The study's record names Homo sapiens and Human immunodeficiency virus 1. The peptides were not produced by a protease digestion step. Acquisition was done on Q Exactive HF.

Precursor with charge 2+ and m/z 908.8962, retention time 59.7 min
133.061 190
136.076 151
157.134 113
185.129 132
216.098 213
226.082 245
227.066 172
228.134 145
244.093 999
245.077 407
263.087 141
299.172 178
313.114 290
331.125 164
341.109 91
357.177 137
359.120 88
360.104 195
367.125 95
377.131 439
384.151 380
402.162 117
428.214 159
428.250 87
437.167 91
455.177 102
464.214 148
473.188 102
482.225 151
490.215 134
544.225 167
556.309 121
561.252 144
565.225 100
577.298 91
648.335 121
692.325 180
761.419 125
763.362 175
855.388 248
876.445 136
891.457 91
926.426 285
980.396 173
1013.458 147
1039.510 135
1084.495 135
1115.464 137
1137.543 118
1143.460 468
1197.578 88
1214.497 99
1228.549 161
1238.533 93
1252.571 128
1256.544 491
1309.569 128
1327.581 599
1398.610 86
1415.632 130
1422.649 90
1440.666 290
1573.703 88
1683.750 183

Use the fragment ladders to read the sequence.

The precursor appears at m/z 908.8962 with charge 2+; its neutral mass is 1815.778 Da.

y series, C-terminal residue first, counted from water plus a proton (19.018):
y2 263.087: +244.069 = a gap that could be D + E, or M(+15.99) + P
y3 377.131: +114.044 = N
y4 490.215: +113.084 = L/I
y5 561.252: +71.037 = A
y 1137.543: +576.291 = residues left unassigned
y 1252.571: +115.028 = D
y 1415.632: +163.061 = Y
y 1573.703: +158.071 = a gap that could be A + S, or G + T
From the end of the y ladder to the whole peptide (MH+): 243.08 = a gap that could be D + Q, or E + N, or G + W

b series, reading in from the N-terminus, initial value a proton (1.007):
b2 244.093: +243.086 = a gap that could be D + Q, or E + N, or G + W
b3 331.125: +87.032 = S
b4 402.162: +71.037 = A
b5 565.225: +163.063 = Y
b 980.396: +415.171 = residues left unassigned
b 1143.460: +163.064 = Y
b 1256.544: +113.084 = L/I
b 1327.581: +71.037 = A
b 1440.666: +113.085 = L/I
b 1683.750: +243.084 = a gap that could be D + Q, or E + N, or G + W
Step from the final b ion to the whole peptide (MH+ - H2O): 115.02 = D

Given the precursor mass, the b ion at 980.396 and the y ion at 1137.543 break bonds that are 300.15 apart: residues left unassigned
Given the precursor mass, the b ion at 1683.750 and the y ion at 263.087 break bonds that are 129.04 apart: E

Partial sequence: [243.086]SAYD[300.15]YLALNED. L = Leu or Ile.

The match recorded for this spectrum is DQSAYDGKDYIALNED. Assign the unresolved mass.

- DQ: calculated 243.086, observed 243.086
- GKD: calculated 300.143, observed 300.15
Whole peptide: calculated 1815.780 Da, measured 1815.778.

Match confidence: 99%
Marked peaks:
244.09 b2
1327.58 b12
1256.54 b11
1143.46 b10
377.13 y3
245.08 y2-H2O
384.15 b4-H2O
1440.67 b13
313.11 b3-H2O
226.08 b2-H2O
216.10 a2
360.10 y3-NH3
1683.75 b15
299.17 internal ALN
980.40 b9
227.07 b2-NH3
544.23 y5-NH3
331.13 b3
1228.55 a11
428.21 internal ALNE
136.08 Y immonium
464.21 internal YDGK
228.13 internal LN
561.25 y5
263.09 y2
357.18 internal LNE
1115.46 a10
490.22 y4
185.13 internal IA
1415.63 y12
1252.57 y11
1309.57 b12-H2O
1137.54 y10
402.16 b4
157.13 internal IA-CO
473.19 y4-NH3
565.23 b5
1238.53 b11-H2O
437.17 internal SAYD
1422.65 b13-H2O
359.12 y3-H2O
1573.70 y14
1398.61 y12-NH3